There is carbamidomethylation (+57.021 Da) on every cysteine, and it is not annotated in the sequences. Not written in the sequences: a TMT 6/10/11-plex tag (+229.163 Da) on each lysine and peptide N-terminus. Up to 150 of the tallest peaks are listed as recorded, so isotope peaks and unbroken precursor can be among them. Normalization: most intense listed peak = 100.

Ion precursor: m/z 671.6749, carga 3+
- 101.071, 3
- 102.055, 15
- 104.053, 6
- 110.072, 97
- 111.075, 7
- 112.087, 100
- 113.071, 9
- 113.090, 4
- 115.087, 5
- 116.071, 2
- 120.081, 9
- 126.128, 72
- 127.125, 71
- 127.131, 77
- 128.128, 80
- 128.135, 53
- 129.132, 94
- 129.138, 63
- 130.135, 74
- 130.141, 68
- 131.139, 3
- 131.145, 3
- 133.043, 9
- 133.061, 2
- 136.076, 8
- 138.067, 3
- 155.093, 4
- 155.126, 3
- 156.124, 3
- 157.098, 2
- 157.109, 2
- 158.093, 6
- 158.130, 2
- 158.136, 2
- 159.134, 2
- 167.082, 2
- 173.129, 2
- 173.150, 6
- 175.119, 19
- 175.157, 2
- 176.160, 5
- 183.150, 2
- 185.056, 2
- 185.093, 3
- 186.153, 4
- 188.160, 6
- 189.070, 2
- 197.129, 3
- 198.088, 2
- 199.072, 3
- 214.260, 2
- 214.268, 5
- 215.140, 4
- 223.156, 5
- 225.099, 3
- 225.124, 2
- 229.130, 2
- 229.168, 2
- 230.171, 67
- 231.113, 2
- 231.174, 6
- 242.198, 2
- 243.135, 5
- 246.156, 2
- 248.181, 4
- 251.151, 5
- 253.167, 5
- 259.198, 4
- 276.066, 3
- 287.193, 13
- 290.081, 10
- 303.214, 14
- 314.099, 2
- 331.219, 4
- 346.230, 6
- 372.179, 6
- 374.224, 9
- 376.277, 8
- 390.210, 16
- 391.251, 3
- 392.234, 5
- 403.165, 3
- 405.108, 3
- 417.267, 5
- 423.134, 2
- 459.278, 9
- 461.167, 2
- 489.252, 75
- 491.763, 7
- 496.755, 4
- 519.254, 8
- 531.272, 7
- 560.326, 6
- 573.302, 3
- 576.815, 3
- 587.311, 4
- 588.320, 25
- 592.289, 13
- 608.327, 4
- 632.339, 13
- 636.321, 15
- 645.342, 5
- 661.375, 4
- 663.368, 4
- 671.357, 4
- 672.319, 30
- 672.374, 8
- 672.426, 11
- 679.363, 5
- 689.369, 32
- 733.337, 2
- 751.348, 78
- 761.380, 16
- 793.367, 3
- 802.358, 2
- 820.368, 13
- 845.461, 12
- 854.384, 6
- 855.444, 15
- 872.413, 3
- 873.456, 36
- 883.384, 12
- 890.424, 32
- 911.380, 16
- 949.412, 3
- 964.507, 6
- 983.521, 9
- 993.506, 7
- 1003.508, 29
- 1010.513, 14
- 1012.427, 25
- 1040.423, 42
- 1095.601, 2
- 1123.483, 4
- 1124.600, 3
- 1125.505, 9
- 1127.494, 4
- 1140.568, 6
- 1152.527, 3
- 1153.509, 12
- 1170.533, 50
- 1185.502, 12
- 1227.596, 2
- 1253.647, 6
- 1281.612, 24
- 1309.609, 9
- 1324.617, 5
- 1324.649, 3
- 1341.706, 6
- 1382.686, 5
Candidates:
  TQETPSHLEELEGSAR - 0.99
Formula: C81[13C]4H138N23[15N]O32 | Monoisotopic mass: 2012.0014 Da | Cleavages seen: 14 of 15 | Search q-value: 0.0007 | Organism: Homo sapiens | Neutral mass: 2012.003 Da | Order not shown by the fragments: G13-S14
Peaks accounted for: 101.07 imm Q | 102.06 imm E | 110.07 imm H | 111.08 imm H+i | 112.09 imm R-17 | 113.09 imm R-17+i | 126.13 reporter | 127.13 reporter | 127.13 reporter | 128.13 reporter | 128.14 reporter | 129.13 reporter | 129.14 reporter | 130.14 reporter | 130.14 reporter | 131.14 reporter | 131.15 reporter | 157.11 y1-18 | 158.09 y1-17 | 175.12 y1 | 229.13 y2-17 | 230.17 intact tag | 231.17 intact tag+i | 246.16 y2 | 331.22 b1 | 372.18 int LEE | 390.21 y4 | 459.28 b2 | 496.76 b7-18(2+) | 519.25 y5 | 560.33 a3 | 588.32 b3 | 632.34 y6 | 661.38 a4 | 689.37 b4 | 761.38 y7 | 845.46 a6 | 855.44 b6-18 | 872.41 y8-18 | 873.46 b6 | 890.42 y8 | 1003.51 y9 | 1010.51 b7 | 1140.57 y10 | 1227.60 y11 | 1324.65 y12

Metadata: Organism of origin: Homo sapiens. The sample: strain: iPSC line with NKX2-1 GFP and SFTPC tdTomato reporters; material: iPSC-derived alveolar epithelial type 2 cells; genotype: doxycycline-inducible KRAS G12D in AAVS1; extract: whole proteome; tmt mix: doxycycline vs vehicle. Proteins were subjected to digestion with trypsin. Analysis was carried out on Q Exactive HF-X. Where isotope peaks gave a fragment's charge, it was converted to its singly charged m/z.